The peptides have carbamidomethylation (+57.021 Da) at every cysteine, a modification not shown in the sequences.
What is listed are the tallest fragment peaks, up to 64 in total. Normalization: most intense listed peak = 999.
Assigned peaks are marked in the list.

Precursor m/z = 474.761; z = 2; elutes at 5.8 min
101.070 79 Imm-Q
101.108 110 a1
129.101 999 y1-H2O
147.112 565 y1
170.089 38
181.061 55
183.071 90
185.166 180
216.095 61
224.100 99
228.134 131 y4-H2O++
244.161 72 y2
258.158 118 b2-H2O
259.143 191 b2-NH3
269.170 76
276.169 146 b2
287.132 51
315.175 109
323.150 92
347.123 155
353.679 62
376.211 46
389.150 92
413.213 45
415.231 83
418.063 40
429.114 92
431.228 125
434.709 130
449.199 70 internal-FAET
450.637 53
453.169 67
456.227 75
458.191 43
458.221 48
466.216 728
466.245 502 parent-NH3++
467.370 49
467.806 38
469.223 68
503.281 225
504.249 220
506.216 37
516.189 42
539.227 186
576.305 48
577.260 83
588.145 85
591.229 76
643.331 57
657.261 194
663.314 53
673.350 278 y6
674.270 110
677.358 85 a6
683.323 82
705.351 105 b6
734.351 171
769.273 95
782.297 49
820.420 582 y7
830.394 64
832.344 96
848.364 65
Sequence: KFAETQPK - fairly high
Theoretical neutral mass: 947.5076 Da; Intensity explained: 45%; Source protein: Elongation factor 1-gamma (EEF1G, P26641); Precursor neutral mass: 947.507 Da; Stretches of unproven order: A3-Q6

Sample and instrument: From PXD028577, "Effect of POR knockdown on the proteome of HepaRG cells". The sample under study is from Homo sapiens. Experimental condition: strain: HepaRG; material: differentiated HepaRG cells. The peptides result from digestion with trypsin. MS/MS acquired on 6550 iFunnel Q-TOF LC/MS.